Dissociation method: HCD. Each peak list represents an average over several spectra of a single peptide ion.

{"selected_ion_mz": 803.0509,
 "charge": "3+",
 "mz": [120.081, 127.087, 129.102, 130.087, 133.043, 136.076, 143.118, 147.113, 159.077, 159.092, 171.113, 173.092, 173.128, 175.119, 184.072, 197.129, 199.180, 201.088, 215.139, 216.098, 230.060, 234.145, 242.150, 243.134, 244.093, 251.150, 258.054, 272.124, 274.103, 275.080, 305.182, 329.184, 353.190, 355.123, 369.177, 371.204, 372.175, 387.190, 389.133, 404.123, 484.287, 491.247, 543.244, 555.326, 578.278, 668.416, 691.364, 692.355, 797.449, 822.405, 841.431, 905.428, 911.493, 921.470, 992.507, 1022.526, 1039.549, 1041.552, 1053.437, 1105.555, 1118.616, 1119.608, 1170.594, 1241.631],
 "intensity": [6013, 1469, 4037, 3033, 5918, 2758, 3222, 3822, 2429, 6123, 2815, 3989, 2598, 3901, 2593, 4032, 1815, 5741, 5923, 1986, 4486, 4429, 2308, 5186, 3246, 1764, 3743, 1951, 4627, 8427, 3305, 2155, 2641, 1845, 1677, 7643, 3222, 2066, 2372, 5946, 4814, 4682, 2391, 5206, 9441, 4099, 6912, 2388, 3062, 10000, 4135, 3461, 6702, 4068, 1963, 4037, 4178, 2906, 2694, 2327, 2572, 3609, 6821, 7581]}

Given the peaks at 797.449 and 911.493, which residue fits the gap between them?
Gap 114.044: asparagine (N), residue mass 114.043.

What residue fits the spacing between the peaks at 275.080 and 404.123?
That is a gap of 129.043, so it matches glutamate (E) (residue mass 129.043).

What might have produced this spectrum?
#1 C(cam)NETGFSLSGLAMQNELALHSK, probability 99%

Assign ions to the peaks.
y1 147.113; y2 234.145; y3 371.204; y4 484.287; y5 555.326; y7 797.449; y8 911.493; y9 1039.549; y10 1170.594; y11 1241.631; b2 275.080; b3 404.123; b10 1053.437; y1-H2O 129.102; y1-NH3 130.087; y3-H2O 353.190; y9-NH3 1022.526; y16-NH3++ 841.431; b2-NH3 258.054; a1 133.043; internal GL-CO 143.118; internal TG 159.077; internal GL 171.113; internal EL-CO 215.139; internal NE-CO 216.098; internal GLA 242.150; internal EL 243.134; internal NE 244.093; internal LH 251.150; internal SGLA 329.184; imm(F) 120.081

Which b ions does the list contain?
b2, b3 and b10.

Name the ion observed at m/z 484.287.
The ion observed at m/z 484.287 is y4. It represents the last 4 residues (LHSK), charge 1+.

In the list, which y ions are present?
y1, y2, y3, y4, y5, y7, y8, y9, y10 and y11.